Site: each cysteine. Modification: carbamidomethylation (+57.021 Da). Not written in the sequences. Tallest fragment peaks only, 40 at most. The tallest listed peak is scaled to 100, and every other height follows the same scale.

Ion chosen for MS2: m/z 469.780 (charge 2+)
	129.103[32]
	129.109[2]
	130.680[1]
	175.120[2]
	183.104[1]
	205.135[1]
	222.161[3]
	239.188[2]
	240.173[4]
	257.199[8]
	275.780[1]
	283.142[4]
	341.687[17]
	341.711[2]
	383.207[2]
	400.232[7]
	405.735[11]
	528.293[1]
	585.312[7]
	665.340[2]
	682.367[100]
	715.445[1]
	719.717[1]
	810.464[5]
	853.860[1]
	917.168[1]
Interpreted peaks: y1 = 175.120; b2-H2O = 239.188; b2-NH3 = 240.173; b2 = 257.199; PGQ internal = 283.142; y7++ = 341.687; y4-NH3 = 383.207; y4 = 400.232; y8++ = 405.735; y5 = 528.293; y6 = 585.312; y7-NH3 = 665.340; y7 = 682.367; y8 = 810.464
Potential peptides: {"KKPGQPGAR": 0.99}
Modified residues: none
Calculated monoisotopic mass: 937.5457 Da
Matched intensity: 78%
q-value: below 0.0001
Taxon: Trichoplusia ni
Precursor neutral mass: 937.545 Da
Stretches of unproven order: P6-A8

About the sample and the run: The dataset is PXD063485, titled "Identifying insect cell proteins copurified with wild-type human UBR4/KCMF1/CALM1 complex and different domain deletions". The sample under study is from Trichoplusia ni. Sample conditions: strain: High Five cells; material: purified recombinant human UBR4/KCMF1/CALM1 complex with copurified insect proteins; extract: HisTrap affinity and size-exclusion purification. Digested with trypsin. MS2 spectra: HCD, acquired on Orbitrap Exploris 480.